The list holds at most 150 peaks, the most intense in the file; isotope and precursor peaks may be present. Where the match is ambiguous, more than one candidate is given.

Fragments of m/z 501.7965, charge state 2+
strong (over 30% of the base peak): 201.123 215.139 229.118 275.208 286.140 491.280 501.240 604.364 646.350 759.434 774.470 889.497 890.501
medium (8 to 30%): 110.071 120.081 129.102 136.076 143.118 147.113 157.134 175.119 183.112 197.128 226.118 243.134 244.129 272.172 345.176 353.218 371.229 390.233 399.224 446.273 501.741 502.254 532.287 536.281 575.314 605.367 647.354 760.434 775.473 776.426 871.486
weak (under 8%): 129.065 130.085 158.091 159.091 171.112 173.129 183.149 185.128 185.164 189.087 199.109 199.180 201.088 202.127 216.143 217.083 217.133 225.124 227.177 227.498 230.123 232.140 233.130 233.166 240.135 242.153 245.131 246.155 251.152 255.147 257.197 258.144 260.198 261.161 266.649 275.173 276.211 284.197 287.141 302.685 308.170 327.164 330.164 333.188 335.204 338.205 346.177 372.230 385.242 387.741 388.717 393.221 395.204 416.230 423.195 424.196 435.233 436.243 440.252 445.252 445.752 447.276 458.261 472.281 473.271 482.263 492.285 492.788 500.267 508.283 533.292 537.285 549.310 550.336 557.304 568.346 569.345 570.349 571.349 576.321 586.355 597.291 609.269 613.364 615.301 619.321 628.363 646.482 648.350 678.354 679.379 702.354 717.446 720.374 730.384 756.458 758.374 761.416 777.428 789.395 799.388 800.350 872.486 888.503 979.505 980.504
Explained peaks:
y8: 889.497
y5: 604.364
b3: 286.140
y8 M+1: 890.501
y1-18: 129.102
y5 M+1: 605.367
y8-18: 871.486
y3-18: 371.229
y1: 147.113
a2: 143.118
b4: 399.224
internal-KSE: 345.176
y5-18: 586.355
y8-18 M+1: 872.486
b2: 171.112
y6: 717.446
a3: 258.144
y8^2: 445.252
b3 M+1: 287.141
y4-18: 458.261
y1-17: 130.085
internal-SEI: 330.164
y8^2 M+1: 445.752
internal-KSE-18: 327.164
y2: 260.198
y3-18 M+1: 372.230
y8-18^2: 436.243
y5^2: 302.685
internal-KSE M+1: 346.177
Sequence: IGDIKSEIK (prob. 99%)
PTMs: none
Formula: C44H79N11O15
Intensity explained: 31%
Cleavages seen: 6 of 8
Observed mass: 1001.578 Da

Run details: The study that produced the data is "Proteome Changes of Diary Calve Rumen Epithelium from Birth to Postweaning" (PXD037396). The sample comes from Bos taurus. The sample: strain: Holstein; material: rumen epithelium. Enzymatic digestion was performed using trypsin. Spectra from Q Exactive HF, fragmentation method HCD.